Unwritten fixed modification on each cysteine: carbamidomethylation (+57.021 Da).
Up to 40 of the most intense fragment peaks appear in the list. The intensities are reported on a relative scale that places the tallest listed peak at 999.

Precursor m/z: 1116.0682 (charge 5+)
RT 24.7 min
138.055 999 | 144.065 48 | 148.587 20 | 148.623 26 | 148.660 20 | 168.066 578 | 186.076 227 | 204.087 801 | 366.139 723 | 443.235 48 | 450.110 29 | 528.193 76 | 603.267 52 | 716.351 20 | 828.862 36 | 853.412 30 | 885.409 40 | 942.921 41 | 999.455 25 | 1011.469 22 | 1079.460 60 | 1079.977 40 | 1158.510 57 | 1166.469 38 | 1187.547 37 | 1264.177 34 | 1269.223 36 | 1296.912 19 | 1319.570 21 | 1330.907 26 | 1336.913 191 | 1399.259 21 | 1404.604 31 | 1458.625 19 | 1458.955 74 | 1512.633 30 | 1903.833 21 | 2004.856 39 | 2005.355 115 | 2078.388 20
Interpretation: unknown
Precursor neutral mass: 5575.305 Da

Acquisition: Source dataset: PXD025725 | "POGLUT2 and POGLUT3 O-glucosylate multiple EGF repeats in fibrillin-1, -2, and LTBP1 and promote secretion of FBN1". Sample source (organism): Homo sapiens. Proteolysis was carried out with trypsin. Instrument: Q Exactive (fragmentation by HCD).